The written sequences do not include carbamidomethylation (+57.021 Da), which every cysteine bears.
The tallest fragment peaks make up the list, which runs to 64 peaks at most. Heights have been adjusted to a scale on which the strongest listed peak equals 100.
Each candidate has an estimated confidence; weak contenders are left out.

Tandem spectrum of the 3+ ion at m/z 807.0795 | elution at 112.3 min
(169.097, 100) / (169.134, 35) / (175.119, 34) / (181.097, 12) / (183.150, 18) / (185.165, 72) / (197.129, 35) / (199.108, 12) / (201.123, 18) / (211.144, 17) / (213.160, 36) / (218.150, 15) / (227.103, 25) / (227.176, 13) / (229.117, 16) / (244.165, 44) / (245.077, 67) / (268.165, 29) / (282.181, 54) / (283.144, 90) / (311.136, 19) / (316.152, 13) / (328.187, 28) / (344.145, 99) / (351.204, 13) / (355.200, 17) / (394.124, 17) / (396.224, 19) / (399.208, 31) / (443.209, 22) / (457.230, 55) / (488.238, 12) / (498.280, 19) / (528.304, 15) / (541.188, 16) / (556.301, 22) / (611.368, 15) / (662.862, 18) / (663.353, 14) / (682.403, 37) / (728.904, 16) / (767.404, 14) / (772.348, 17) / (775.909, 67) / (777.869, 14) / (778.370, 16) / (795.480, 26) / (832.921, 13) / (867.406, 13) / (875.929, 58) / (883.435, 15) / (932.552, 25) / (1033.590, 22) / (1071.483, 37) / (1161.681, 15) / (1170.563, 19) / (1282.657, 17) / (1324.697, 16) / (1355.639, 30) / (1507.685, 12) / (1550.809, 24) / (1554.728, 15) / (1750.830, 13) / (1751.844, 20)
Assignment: LVDEVIPVAQGQVGNQHFDEPK - near certain, 99%
Mods: none; Chemical formula: C107H167N29O35; Bond coverage: 11 of 21; Organism: Caenorhabditis elegans; Observed mass: 2418.217 Da; Residues the ladder does not order: L1-V2, P7-V8, A9-Q10, G11-Q12, G14-F18, D19-E20, P21-K22
Ions assigned: 344.145 -> int. VDE | 185.165 -> a2 | 875.929 -> y16^2 | 457.230 -> b4 | 244.165 -> y2 | 1071.483 -> y9 | 213.160 -> b2 | 1355.639 -> y12 | 268.165 -> int. PVA | 328.187 -> b3 | 556.301 -> b5 | 1751.844 -> y16 iso1 | 1170.563 -> y10 | 396.224 -> int. PVAQ | 355.200 -> y3-18 | 778.370 -> y14^2 iso1 | 1554.728 -> y14 | 528.304 -> a5 | 777.869 -> y14^2 | 1750.830 -> y16 | 867.406 -> y16-17^2 | 488.238 -> y4

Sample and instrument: Species listed for the study: Caenorhabditis elegans and Homo sapiens. Cleaved with trypsin. Acquisition: HCD on Q Exactive HF.